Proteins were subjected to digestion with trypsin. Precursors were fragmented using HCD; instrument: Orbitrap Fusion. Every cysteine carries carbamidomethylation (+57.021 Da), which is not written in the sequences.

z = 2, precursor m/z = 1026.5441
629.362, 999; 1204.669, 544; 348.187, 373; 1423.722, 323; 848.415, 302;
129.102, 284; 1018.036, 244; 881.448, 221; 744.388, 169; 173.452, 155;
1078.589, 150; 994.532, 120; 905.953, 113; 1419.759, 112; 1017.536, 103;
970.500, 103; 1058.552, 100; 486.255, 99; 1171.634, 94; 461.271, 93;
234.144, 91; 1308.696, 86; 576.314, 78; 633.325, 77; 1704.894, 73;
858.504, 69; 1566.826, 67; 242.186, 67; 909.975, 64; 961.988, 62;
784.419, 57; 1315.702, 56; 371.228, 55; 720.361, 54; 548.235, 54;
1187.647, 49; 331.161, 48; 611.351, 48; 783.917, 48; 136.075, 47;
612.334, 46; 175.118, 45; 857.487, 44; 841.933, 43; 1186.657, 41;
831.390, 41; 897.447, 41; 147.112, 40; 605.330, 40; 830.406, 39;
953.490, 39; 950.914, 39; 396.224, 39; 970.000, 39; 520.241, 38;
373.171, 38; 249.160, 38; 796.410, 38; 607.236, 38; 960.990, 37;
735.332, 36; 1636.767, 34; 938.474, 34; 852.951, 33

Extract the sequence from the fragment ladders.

The 2+ precursor at m/z 1026.5441 corresponds to a neutral mass of 2051.074 Da.

y series, reading in from the C-terminus, initial value water plus a proton (19.018):
y1 147.112: +128.094 = K
y2 234.144: +87.032 = S
y3 348.187: +114.043 = N
y4 461.271: +113.084 = L/I
y6 629.362: +168.091 = a gap (could be A + P, in either order)
y7 744.388: +115.026 = D
y8 881.448: +137.060 = H
y9 994.532: +113.084 = L/I
y11 1204.669: +210.137 = a gap (could be L/I + P, in either order)
y13 1419.759: +215.090 = a gap (could be N + T, or Q + S, in either order)
y14 1566.826: +147.067 = F
Last y ion to MH+: 485.25 = a gap, not read here

b ions: N-terminus first, starting mass one proton (1.007):
b2 242.186: +241.179 = a gap (could be K + L/I, in either order)
b3 371.228: +129.042 = E
b4 486.255: +115.027 = D
b5 633.325: +147.070 = F
b6 720.361: +87.036 = S
b7 848.415: +128.054 = Q
b9 1058.552: +210.137 = a gap (could be L/I + P, in either order)
b10 1171.634: +113.082 = L/I
b11 1308.696: +137.062 = H
b12 1423.722: +115.026 = D
b? 1704.894: +281.172 = a gap, not read here
Spacing between the final b ion and MH+ minus water: 329.18 = a gap, not read here

Reading, N- to C-terminus: (241.179 Da)EDFSQ(210.137 Da)LHD(168.091 Da)LNSK (unresolved stretches are given as masses). Any L could be I.

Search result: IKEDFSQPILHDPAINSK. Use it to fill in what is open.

IK weighs 241.179, for the gap of 241.179.
PI weighs 210.137, for the gap of 210.137.
PA weighs 168.090, for the gap of 168.091.
Calculated mass 2051.069 Da; observed 2051.074 Da.

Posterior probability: 0.99
Peak identities: y1 at 147.112; y2 at 234.144; y3 at 348.187; y4 at 461.271; y6 at 629.362; y7 at 744.388; y8 at 881.448; y9 at 994.532; y11 at 1204.669; y13 at 1419.759; y14 at 1566.826; y14^2+ at 783.917; y16^2+ at 905.953; y17^2+ at 970.000; b2 at 242.186; b3 at 371.228; b4 at 486.255; b5 at 633.325; b6 at 720.361; b7 at 848.415; b9 at 1058.552; b10 at 1171.634; b11 at 1308.696; b12 at 1423.722; b14^2+ at 796.410; b15 at 1704.894; b15^2+ at 852.951; b16^2+ at 909.975; b17^2+ at 953.490; y1-H2O at 129.102; y3-NH3 at 331.161; y6-H2O at 611.351; y6-NH3 at 612.334; y11-H2O at 1186.657; y11-NH3 at 1187.647; y12-NH3 at 1315.702; y16-NH3^2+ at 897.447; y17-H2O^2+ at 960.990; b7-H2O at 830.406; b7-NH3 at 831.390; a5 at 605.330; precursor-H2O^2+ at 1017.536; precursor-NH3^2+ at 1018.036; KED internal at 373.171; PAIN internal at 396.224; KEDF internal at 520.241; PILHD internal at 576.314; y14^2+ M+1 at 784.419